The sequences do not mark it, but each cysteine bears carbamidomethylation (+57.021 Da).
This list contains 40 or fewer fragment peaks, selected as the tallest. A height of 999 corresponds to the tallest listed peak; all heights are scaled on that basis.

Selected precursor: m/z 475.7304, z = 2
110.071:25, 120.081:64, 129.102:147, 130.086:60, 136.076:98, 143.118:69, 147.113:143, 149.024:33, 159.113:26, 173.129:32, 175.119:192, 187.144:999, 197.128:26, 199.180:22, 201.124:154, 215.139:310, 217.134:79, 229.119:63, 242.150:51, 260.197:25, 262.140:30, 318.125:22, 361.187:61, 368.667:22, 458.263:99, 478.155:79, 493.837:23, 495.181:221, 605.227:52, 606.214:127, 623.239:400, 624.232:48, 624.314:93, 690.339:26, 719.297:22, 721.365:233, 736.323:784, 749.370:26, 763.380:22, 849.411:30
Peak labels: 175.119 [y_1+ +R], 495.181 [y_3+ +CC], 623.239 [y_4+ +Q], 736.323 [y_5+ +L], 368.667 [y_5++], 849.411 [y_6+ +L], 215.139 [b_2+ +TL], 318.125 [y_2-NH3+], 478.155 [y_3-NH3+], 605.227 [y_4-H2O+], 606.214 [y_4-NH3+], 719.297 [y_5-NH3+], 197.128 [b_2-H2O+], 187.144 [a_2+], 242.150 [internal-LQ]
Potential peptides:
1. TLLQCCR (99%)
Precursor error: -1.2 ppm | Bonds covered: 5 of 6 | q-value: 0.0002 | Stretches of unproven order: none

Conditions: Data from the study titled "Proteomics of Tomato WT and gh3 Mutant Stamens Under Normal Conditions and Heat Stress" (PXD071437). organism=Solanum lycopersicum. Sample details: strain: Micro-Tom; material: stamens from 10 mm floral buds. The proteins had been digested by trypsin. Instrument | Q Exactive.